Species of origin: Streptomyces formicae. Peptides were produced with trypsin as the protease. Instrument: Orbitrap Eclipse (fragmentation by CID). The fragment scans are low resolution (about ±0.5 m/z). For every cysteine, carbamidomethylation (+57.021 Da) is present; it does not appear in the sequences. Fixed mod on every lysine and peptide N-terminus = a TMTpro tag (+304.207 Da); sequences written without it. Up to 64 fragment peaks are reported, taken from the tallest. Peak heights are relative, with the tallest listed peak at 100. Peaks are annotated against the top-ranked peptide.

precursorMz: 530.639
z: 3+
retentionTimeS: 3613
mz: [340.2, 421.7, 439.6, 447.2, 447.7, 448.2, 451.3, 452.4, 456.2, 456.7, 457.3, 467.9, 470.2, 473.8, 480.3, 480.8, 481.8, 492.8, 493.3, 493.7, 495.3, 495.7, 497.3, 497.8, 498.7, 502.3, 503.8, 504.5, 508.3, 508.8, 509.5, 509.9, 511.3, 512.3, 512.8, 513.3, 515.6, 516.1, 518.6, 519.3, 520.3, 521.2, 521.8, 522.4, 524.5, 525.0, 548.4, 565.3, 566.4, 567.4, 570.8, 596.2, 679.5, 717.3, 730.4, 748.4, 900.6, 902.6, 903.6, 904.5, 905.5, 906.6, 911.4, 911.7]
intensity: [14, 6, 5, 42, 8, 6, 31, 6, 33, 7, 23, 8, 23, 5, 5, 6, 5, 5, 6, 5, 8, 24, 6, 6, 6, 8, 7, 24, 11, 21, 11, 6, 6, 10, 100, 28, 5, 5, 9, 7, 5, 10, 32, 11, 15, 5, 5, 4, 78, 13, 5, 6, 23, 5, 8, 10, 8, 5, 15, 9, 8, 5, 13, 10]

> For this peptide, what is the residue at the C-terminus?
That is lysine (K).

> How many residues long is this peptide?
Residue count: 8.

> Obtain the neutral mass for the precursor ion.
(m/z − 1.00728) × 3 = 1588.895 Da.

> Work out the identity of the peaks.
y3++ at 340.2 | b5-H2O++ at 447.2 | y1+ at 451.3 | y1+ 13C at 452.4 | b5++ at 456.2 | b6++ at 512.8 | y2+ at 566.4 | y2+ 13C at 567.4 | y3+ at 679.5 | b4-H2O+ at 730.4 | b4+ at 748.4

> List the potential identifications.
- VEQSYIDK (probable)

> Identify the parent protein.
Corrinoid adenosyltransferase (KY5_5498c, A0A291QG72), residues 91 to 98.

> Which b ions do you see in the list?
b4, b5 and b6.